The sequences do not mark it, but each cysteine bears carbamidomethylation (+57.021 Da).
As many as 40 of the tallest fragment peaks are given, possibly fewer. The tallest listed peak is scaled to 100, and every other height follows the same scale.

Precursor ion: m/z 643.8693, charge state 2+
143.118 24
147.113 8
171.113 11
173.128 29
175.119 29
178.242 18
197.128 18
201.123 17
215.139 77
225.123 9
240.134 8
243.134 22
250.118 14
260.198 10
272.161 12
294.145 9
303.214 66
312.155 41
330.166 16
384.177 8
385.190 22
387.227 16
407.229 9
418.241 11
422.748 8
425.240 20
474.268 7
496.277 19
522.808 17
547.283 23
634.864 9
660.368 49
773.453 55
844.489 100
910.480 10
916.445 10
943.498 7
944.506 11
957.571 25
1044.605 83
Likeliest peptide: EISIALLEDKR
Probability correct: 0.99
Runners-up: n/a
Chemical formula: C56H99N15O19; Monoisotopic mass: 1285.7242 Da; Mass error: -0.1 ppm
Peak labels: 173.128 -> IS-CO internal; 175.119 -> y1; 201.123 -> IS internal; 215.139 -> a2; 225.123 -> b2-H2O; 243.134 -> b2; 272.161 -> SIA internal; 303.214 -> y2; 312.155 -> b3-H2O; 330.166 -> b3; 387.227 -> y6++; 418.241 -> y3; 422.748 -> y7++; 425.240 -> b4-H2O; 496.277 -> b5-H2O; 522.808 -> y9++; 547.283 -> y4; 634.864 -> precursor-H2O++; 660.368 -> y5; 773.453 -> y6; 844.489 -> y7; 957.571 -> y8; 1044.605 -> y9

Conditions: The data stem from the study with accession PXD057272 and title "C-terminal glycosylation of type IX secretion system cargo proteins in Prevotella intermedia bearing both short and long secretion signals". The biological source of the sample is Prevotella intermedia ATCC 25611 = DSM 20706. Conditions of this sample: strain: ATCC 25611; medium: brain-heart infusion and tryptic soy broth with hemin, vitamin K and cysteine; time: 24 h growth. Proteins were digested with trypsin. MS/MS acquired on Orbitrap Fusion Lumos.